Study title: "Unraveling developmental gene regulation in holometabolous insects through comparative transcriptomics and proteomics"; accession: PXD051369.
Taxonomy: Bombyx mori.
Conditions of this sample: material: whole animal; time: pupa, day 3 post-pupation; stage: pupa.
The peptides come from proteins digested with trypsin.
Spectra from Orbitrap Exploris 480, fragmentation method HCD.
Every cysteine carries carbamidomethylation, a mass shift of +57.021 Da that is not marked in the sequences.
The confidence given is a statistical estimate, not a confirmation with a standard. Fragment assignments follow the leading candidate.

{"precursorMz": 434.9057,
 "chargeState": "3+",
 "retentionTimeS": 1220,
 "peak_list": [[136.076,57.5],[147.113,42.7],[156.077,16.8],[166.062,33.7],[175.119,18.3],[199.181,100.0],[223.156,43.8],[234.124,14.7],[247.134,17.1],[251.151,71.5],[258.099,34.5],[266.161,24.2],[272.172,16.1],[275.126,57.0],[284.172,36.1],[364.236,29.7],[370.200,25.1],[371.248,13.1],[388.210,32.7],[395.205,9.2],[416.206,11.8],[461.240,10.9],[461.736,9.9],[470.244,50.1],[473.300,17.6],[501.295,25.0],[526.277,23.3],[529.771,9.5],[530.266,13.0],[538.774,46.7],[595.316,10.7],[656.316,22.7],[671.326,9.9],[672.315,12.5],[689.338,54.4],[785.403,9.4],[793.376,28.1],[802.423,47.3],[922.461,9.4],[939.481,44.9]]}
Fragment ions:
y1 +K: 147.113
y2 +H: 284.172
y4 +NQ: 526.277
y5 +Y: 689.338
y6 +I: 802.423
y7 +H: 939.481
y7(2+): 470.244
y8(2+) +H: 538.774
y9(2+) +I: 595.316
b3 +LIH: 364.236
b4 +H: 501.295
b4(2+): 251.151
y2-18: 266.161
y3-17: 395.205
y5-17: 672.315
y6-17: 785.403
y7-17: 922.461
y7-17(2+): 461.736
y8-17(2+): 530.266
a2: 199.181
a4: 473.300
internal HH: 275.126
internal IHH: 388.210
Imm-Y: 136.076
Suggested sequence: LIHHIYNQHK
Estimated confidence: firm
Also possible: n/a
Theoretical neutral mass: 1301.6993 Da | Explained intensity: 72% | Bond coverage: 8 of 9 | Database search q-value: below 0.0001 | Protein's organism: Bombyx mori | Observed mass: 1301.695 Da